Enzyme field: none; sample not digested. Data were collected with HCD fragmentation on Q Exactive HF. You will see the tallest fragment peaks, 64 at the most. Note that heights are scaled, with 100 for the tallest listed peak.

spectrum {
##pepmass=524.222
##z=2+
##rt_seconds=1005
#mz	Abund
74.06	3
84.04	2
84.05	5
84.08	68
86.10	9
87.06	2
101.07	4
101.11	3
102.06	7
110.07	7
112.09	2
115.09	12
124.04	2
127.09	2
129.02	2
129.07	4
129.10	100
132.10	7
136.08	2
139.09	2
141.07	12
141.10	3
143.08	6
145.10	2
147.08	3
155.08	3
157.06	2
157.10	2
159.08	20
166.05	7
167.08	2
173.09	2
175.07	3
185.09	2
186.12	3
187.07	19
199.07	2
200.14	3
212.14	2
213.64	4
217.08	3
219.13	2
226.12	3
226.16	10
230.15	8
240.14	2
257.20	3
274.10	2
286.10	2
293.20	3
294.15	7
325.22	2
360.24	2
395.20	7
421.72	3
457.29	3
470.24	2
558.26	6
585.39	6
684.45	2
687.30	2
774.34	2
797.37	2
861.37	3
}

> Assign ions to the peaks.
* 166.05 = y1
* 294.15 = y2
* 395.20 = y3
* 558.26 = y4
* 687.30 = y5
* 774.34 = y6
* 861.37 = y7
* 187.07 = b2
* 274.10 = b3
* 230.15 = y2-CH4SO
* 797.37 = y7-CH4SO
* 159.08 = a2
* 74.06 = imm. T
* 84.05 = imm. E-H2O
* 84.08 = imm. K-NH3
* 101.11 = imm. K
* 102.06 = imm. E
* 136.08 = imm. Y

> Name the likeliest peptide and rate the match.
GESSEYTKM(+15.99)
Estimated confidence: very strong, 99%

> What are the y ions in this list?
y1, y2, y3, y4, y5, y6 and y7.

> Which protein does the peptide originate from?
Chromatin remodeling regulator CECR2 (CECR2, Q9BXF3), residues 515 to 523.

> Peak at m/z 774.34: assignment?
You are looking at y6 at m/z 774.34, which corresponds to the last 6 residues (SEYTKM), charge 1+.